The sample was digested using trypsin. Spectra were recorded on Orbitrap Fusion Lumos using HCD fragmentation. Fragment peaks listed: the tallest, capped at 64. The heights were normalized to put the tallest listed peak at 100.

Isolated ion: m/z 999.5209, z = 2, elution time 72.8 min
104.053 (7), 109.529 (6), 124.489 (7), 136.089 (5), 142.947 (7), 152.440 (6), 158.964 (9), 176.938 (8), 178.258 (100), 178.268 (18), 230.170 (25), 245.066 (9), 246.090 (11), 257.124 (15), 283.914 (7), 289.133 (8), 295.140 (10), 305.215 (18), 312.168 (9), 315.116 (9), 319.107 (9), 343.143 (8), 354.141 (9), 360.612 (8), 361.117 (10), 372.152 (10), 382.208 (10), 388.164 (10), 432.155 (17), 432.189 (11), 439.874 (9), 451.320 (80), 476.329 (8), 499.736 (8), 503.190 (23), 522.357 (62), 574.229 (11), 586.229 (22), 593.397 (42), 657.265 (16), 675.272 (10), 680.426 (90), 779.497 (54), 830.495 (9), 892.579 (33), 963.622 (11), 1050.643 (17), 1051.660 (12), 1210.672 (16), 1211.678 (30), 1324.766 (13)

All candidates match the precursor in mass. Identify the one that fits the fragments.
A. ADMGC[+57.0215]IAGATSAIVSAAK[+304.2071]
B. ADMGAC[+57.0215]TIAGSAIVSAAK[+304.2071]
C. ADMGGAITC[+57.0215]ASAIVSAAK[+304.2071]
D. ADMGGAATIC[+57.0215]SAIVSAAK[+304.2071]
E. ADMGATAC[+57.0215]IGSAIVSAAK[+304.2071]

Option D: ADMGGAATIC[+57.0215]SAIVSAAK[+304.2071]. Matched b and y ions stand at 8 for A, 8 for B, 10 for C, 13 for D and 8 for E.

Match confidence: secure
Peak assignments:
680.426 y4
451.320 y1
522.357 y2
779.497 y5
593.397 y3
892.579 y6
503.190 b6
305.215 intact tag
432.155 b5
1050.643 y8
1210.672 y9
657.265 b8-H2O
257.124 GGAA internal
246.090 MGG internal
574.229 b7
963.622 y7
432.189 IC[+57.0215]SA internal
675.272 b8
361.117 DMGG internal
319.107 C[+57.0215]SA internal
104.053 imm(M)